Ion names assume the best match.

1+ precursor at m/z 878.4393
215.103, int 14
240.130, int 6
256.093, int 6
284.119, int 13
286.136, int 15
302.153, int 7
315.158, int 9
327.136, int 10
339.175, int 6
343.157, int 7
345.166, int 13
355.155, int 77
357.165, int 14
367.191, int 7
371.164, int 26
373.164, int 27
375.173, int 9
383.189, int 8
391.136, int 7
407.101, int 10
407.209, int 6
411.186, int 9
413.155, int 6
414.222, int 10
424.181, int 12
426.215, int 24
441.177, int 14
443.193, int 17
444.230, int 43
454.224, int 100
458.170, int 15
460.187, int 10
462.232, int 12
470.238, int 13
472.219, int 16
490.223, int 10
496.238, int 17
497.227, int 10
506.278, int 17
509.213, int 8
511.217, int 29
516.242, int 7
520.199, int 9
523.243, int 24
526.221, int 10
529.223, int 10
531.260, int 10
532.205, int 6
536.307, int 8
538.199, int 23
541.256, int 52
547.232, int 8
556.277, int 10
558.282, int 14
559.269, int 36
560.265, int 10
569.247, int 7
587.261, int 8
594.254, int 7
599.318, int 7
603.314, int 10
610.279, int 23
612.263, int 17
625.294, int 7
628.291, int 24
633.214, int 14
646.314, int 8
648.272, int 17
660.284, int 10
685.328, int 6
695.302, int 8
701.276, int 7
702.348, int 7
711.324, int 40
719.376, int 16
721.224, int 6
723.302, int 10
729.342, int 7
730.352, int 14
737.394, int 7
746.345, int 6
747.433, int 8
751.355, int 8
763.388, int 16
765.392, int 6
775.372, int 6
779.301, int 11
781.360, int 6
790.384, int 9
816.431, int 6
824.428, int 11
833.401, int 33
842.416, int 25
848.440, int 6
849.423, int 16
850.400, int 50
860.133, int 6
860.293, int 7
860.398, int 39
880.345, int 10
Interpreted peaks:
407.209,y4
506.278,y5
215.103,b2
286.136,b3
373.164,b4
559.269,b6
646.314,b7
355.155,b4-H2O
454.224,b5-H2O
541.256,b6-H2O
628.291,b7-H2O
729.342,b8-H2O
560.265,b6+i
Top candidate: DVASVSSTL - 99%
PTMs: none
Calculated mass: 877.4393 Da
Error: -8.3 ppm
Intensity explained: 26%
Bond coverage: 6 of 8

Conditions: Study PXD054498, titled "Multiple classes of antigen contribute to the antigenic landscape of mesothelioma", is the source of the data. Taxon: Homo sapiens. The sample: material: pleural effusion cells; clinical group: epithelioid malignant pleural mesothelioma; extract: HLA class I peptides (W6/32 immunoprecipitation). Enzyme field: none; sample not digested. Acquired on Bruker Daltonics timsTOF series.